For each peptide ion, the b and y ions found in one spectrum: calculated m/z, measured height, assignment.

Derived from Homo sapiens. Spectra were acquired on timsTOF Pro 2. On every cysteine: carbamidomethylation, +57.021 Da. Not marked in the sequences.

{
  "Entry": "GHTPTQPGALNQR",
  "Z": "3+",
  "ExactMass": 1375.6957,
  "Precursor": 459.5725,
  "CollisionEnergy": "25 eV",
  "m_z": [195.088,296.135,303.178,311.651,378.212,417.220,494.236,530.305,601.342,622.294,658.363,755.416,776.369],
  "rel_int": [34,48,36,73,42,20,40,67,47,22,100,70,17],
  "annotation": ["b2","b3","y2","b6 2+","y7 2+","y3","b5","y4","y5","b6","y6","y7","b8"]
}

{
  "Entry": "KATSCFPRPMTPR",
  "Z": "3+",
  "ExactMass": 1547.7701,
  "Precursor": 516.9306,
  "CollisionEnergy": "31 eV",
  "m_z": [427.737,474.740,501.271,581.286,601.313,624.802,675.326,710.845,792.371],
  "rel_int": [20,62,19,42,100,62,89,61,17],
  "annotation": ["y7 2+","b8 2+","y8 2+","y9 2+","y5","y10 2+","y11 2+","y12 2+","b7"]
}

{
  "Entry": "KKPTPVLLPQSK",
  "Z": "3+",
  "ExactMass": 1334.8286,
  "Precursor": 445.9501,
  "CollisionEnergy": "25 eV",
  "m_z": [354.250,362.203,382.755,455.298,459.256,552.350,572.340,651.419,685.424,764.503,784.493],
  "rel_int": [7,15,18,5,100,12,26,6,28,42,24],
  "annotation": ["b3","y3","b7 2+","b4","y4","b5","y5","b6","y6","b7","y7"]
}

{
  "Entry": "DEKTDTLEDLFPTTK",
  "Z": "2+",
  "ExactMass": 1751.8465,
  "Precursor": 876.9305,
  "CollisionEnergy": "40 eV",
  "m_z": [248.160,349.208,373.172,446.261,474.219,589.246,593.329,706.413,803.378,821.440,932.421,950.483,1047.448,1063.567,1160.532,1164.615,1279.642,1307.600,1380.689,1508.784],
  "rel_int": [41,41,91,100,16,59,92,73,62,45,78,34,55,33,17,36,34,88,41,31],
  "annotation": ["y2","y3","b3","y4","b4","b5","y5","y6","b7","y7","b8","y8","b9","y9","b10","y10","y11","b11","y12","y13"]
}

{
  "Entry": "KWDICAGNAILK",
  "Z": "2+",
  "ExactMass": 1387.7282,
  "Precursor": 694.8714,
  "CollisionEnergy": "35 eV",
  "m_z": [260.197,373.281,430.208,543.293,615.382,686.420,703.323,774.360,846.450,945.425,959.534,1016.462,1074.561,1129.546,1242.630,1260.641],
  "rel_int": [46,11,63,56,100,54,41,57,58,24,12,40,12,40,24,12],
  "annotation": ["y2","y3","b3","b4","y6","y7","b5","b6","y8","b8","y9","b9","y10","b10","b11","y11"]
}

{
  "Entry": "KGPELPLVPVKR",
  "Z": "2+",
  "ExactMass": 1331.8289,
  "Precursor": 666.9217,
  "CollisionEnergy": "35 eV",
  "m_z": [402.282,412.219,499.335,525.303,598.404,711.488,808.540,834.508,921.624,1050.667,1147.720,1158.724,1204.741],
  "rel_int": [48,29,78,30,20,55,100,8,20,22,17,19,34],
  "annotation": ["y3","b4","y4","b5","y5","y6","y7","b8","y8","y9","y10","b11","y11"]
}

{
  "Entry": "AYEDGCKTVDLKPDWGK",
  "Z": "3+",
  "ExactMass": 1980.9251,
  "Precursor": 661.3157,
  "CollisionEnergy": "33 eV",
  "m_z": [390.214,479.177,505.241,602.293,730.388,925.372,958.499,1057.568,1158.615],
  "rel_int": [100,78,75,69,67,61,58,36,75],
  "annotation": ["y3","b4","y4","y5","y6","b8","y8","y9","y10"]
}

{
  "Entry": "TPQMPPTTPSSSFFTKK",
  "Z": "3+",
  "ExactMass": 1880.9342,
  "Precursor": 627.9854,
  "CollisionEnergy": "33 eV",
  "m_z": [275.208,327.166,376.255,458.207,514.774,523.324,555.260,565.298,652.312,664.348,670.392,712.875,753.360,757.424,778.395,844.456,854.408,868.422,931.488,1028.541,1230.636,1327.689,1424.742],
  "rel_int": [50,40,44,57,42,9,64,24,8,16,8,100,22,33,52,43,45,9,27,58,43,49,26],
  "annotation": ["y2","b3","y3","b4","y9 2+","y4","b5","y10 2+","b6","y12 2+","y5","y13 2+","b7","y6","y14 2+","y7","b8","b16 2+","y8","y9","y11","y12","y13"]
}

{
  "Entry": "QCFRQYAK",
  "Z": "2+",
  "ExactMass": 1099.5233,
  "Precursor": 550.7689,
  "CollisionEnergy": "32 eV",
  "m_z": [381.213,509.272,592.266,665.373,720.325,812.441,883.388,954.425,972.472],
  "rel_int": [21,23,100,8,42,24,19,19,39],
  "annotation": ["y3","y4","b4","y5","b5","y6","b6","b7","y7"]
}

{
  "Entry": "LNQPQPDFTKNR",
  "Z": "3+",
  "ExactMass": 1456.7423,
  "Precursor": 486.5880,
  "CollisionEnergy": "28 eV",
  "m_z": [228.134,289.162,333.190,356.193,390.704,417.257,439.230,518.305,551.786,585.301,665.373,780.400,877.453,1005.511,1102.564],
  "rel_int": [85,25,63,70,18,50,87,87,63,32,44,13,100,50,42],
  "annotation": ["b2","y2","y5 2+","b3","y6 2+","y3","y7 2+","y4","y9 2+","b10 2+","y5","y6","y7","y8","y9"]
}

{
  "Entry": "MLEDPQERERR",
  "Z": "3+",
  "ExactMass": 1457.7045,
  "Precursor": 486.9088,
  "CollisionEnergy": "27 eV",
  "m_z": [374.174,460.263,485.762,543.276,607.797,664.339],
  "rel_int": [63,62,100,11,56,23],
  "annotation": ["b3","y3","y7 2+","y8 2+","y9 2+","y10 2+"]
}

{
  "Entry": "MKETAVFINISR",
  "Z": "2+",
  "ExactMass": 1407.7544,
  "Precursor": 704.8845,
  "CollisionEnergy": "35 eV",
  "m_z": [260.143,375.235,389.185,489.278,490.233,561.270,602.362,660.339,749.430,807.407,848.499,919.536,1020.584,1149.626,1277.721],
  "rel_int": [20,45,55,49,47,32,42,47,100,19,41,43,20,59,8],
  "annotation": ["b2","y3","b3","y4","b4","b5","y5","b6","y6","b7","y7","y8","y9","y10","y11"]
}

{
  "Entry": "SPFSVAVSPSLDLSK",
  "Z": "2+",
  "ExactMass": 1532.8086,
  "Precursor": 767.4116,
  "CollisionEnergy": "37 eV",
  "m_z": [234.145,332.160,347.229,419.193,462.256,518.261,575.340,589.298,662.372,688.366,759.425,775.398,846.457,945.525,1016.562,1072.567,1115.631,1202.663,1349.731,1387.710],
  "rel_int": [9,30,8,61,47,67,8,29,10,30,70,16,100,56,80,23,42,19,8,8],
  "annotation": ["y2","b3","y3","b4","y4","b5","y5","b6","y6","b7","y7","b8","y8","y9","y10","b11","y11","y12","y13","b14"]
}